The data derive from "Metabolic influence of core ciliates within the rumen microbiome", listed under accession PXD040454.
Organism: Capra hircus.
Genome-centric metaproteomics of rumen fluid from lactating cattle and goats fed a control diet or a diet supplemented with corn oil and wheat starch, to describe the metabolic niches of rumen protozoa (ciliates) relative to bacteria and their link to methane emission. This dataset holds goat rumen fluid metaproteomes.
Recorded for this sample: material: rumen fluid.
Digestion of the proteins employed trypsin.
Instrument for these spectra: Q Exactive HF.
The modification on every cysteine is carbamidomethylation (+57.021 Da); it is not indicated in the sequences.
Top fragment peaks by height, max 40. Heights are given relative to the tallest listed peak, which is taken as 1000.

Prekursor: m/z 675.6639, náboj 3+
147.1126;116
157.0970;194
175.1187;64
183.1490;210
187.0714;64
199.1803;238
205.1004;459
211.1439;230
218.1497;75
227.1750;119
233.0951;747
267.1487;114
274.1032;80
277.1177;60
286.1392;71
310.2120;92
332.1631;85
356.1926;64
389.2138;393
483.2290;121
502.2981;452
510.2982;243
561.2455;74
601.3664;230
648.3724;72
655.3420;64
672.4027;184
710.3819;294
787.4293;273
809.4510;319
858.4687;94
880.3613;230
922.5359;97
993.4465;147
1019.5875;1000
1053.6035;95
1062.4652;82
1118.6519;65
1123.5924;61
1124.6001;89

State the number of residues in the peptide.
19 residues.

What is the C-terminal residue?
Residue: lysine (K).

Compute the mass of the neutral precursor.
2023.970 Da, obtained as 3 × (m/z − 1.00728).

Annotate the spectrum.
y_1 = 147.1126; y_2 = 218.1497; y_4 = 389.2138; y_5 = 502.2981; y_6 = 601.3664; y_7 = 672.4027; y_8 = 787.4293; y_9 = 858.4687; b_4 = 561.2455; b_7 = 880.3613; b_8 = 993.4465; b_9-H2O = 1062.4652; a_2 = 267.1487; internal SAD = 274.1032; internal GDL = 286.1392; internal LGNA = 356.1926

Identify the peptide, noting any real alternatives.
FFEHFGDLSSADAVLGNAK
Posterior probability: 99%

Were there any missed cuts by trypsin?
None.

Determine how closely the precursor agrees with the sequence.
The calculated m/z comes out at 675.6619, for an error of +2.9 ppm.

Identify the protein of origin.
Hemoglobin subunit beta-C (HBBC, P02078), residues 37 to 55.